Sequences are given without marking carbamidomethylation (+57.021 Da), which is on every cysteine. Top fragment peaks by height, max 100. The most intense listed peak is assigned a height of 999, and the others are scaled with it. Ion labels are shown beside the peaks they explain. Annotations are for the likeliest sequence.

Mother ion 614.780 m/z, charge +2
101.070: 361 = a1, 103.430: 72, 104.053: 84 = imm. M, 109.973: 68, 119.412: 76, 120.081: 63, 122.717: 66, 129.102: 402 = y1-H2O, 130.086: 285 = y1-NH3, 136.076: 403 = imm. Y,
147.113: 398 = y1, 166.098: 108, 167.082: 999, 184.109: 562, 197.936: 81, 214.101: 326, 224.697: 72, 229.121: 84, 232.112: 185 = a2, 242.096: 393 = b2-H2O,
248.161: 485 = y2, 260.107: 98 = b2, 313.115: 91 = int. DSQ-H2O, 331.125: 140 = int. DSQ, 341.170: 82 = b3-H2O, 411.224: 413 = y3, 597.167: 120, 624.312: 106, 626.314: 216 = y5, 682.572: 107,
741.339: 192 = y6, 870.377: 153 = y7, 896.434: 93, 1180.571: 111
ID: QMVEDSQYTK (firm)
Molecular formula: C51H81N13O20S | Calculated mass: 1227.5442 Da | Bond coverage: 7 of 9 | Precursor neutral mass: 1227.545 Da | Residues the ladder does not order: Q1-M2, S6-Q7

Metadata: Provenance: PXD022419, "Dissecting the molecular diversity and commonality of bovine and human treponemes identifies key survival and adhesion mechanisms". Sample conditions: material: cell pellet. Digestion protease: trypsin. Source instrument: Q Exactive.